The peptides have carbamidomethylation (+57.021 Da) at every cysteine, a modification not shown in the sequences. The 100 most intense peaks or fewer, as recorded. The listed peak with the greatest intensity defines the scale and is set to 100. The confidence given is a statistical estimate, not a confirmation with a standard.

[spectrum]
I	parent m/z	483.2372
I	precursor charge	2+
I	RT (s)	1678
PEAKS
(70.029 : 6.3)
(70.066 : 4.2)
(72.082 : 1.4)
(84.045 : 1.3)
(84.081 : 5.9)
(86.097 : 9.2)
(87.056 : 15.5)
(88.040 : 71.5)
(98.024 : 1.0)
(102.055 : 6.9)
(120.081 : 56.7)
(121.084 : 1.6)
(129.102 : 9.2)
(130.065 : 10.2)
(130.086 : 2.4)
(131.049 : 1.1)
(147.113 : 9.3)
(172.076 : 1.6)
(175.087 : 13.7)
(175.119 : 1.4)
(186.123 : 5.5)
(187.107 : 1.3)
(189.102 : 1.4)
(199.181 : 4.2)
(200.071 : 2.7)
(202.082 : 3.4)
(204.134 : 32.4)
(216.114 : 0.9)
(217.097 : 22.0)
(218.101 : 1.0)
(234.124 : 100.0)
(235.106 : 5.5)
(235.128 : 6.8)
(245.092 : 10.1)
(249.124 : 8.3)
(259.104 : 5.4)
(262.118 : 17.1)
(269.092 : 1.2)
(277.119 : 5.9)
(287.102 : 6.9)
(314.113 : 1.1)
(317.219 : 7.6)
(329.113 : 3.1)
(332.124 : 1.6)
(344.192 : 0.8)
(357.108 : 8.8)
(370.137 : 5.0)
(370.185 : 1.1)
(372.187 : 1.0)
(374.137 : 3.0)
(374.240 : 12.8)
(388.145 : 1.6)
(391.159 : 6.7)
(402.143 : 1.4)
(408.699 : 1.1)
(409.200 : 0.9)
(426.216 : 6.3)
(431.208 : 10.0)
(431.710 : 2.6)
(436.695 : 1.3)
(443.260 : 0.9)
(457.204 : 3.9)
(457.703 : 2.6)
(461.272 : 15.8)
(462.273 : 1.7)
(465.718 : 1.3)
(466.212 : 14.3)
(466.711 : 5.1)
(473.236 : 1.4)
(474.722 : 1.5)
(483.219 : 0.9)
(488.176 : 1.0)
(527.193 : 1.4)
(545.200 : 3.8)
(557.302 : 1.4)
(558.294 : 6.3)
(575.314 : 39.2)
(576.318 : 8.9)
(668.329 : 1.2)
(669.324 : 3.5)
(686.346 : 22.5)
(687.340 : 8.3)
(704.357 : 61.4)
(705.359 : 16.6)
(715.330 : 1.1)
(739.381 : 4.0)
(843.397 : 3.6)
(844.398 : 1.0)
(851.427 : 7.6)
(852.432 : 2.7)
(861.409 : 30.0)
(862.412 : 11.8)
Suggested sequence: NFENSGLGK (prob. 99%)
Modified residues: none | Elemental formula: C41H64N12O15 | Monoisotopic mass: 964.4614 Da | Bond coverage: 8 of 8 | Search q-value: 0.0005 | Protein: DUF937 domain-containing protein (EHO51_15195, A0A3G8M9T5) | Residues: 36-44
Interpreted peaks: 84.045 [immonium E-H2O], 84.081 [immonium K-NH3], 86.097 [immonium L/I], 87.056 [a1], 102.055 [immonium E], 120.081 [immonium F], 121.084 [immonium F 13C], 129.102 [y1-H2O], 130.086 [y1-NH3], 147.113 [y1], 186.123 [y2-H2O], 187.107 [y2-NH3], 202.082 [internal-NS], 204.134 [y2], 234.124 [a2], 235.128 [a2 13C], 245.092 [b2-NH3], 249.124 [internal-FE-CO], 259.104 [internal-NSG], 262.118 [b2], 277.119 [internal-FE], 317.219 [y3], 372.187 [internal-NSGL], 374.137 [b3-NH3], 374.240 [y4], 388.145 [internal-ENSG], 391.159 [b3], 426.216 [y8^2+], 443.260 [y5-H2O], 461.272 [y5], 462.273 [y5 13C], 474.722 [precursor-NH3^2+], 488.176 [b4-NH3], 557.302 [y6-H2O], 558.294 [y6-NH3], 575.314 [y6], 576.318 [y6 13C], 686.346 [y7-H2O], 704.357 [y7], 705.359 [y7 13C], 851.427 [y8], 852.432 [y8 13C]

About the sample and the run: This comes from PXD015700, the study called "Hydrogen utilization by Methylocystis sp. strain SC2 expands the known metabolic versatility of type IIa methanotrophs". Organism: Methylocystis hydrogenophila. Proteolysis was carried out with trypsin. Tandem mass spectra were obtained on Q Exactive.